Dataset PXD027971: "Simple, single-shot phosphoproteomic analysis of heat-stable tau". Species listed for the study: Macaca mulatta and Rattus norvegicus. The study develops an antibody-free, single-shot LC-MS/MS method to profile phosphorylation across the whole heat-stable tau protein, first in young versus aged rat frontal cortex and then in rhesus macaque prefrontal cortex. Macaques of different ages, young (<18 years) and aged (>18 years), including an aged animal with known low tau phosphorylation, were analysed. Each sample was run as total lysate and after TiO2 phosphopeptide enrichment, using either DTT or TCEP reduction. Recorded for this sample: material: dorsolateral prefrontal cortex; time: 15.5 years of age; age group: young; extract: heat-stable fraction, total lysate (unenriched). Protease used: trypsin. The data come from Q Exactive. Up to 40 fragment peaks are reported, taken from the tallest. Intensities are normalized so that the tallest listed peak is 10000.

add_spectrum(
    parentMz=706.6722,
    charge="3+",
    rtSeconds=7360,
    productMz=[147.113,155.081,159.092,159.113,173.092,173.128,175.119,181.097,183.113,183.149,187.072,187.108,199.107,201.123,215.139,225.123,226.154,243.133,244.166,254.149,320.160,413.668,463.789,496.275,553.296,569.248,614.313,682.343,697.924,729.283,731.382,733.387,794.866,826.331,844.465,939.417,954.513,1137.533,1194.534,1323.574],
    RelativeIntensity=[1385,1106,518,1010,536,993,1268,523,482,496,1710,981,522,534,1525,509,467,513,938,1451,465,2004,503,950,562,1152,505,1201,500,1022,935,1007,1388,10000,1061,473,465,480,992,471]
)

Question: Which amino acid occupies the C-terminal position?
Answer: Arginine [R].

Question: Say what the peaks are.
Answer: y1 +R = 175.119; y4 +C(+57.02)YA = 569.248; y5 +C(+57.02) = 729.283; y6 +P = 826.331; y6^2+ = 413.668; y7 +L = 939.417; y9 +PT = 1137.533; y10 +G = 1194.534; y11 +E = 1323.574; b2 +EL = 243.133; b7 = 682.343; b2-H2O = 225.123; a2 = 215.139; int. PG = 155.081; int. PT-H2O = 181.097; int. GE = 187.072; int. PT = 199.107; int. PGV = 254.149; int. PGVLE = 496.275; int. PGVLEG = 553.296

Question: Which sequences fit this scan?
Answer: ELGEPGVLEGPTLPC(+57.02)C(+57.02)YAR
Certainty: 99%

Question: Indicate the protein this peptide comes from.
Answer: Zinc finger piccolo-type domain-containing protein (EGK_11633, G7MIM0, Macaca mulatta), residues 3284 to 3302; number of other genes with the same peptide: 1.

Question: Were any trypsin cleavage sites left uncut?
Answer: Missed cleavages: none.

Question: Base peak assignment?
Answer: Identity of m/z 826.331: y6 - the last 6 residues (PCCYAR), charge 1+.

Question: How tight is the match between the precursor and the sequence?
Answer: The calculated m/z comes out at 706.6713, for an error of +1.2 ppm.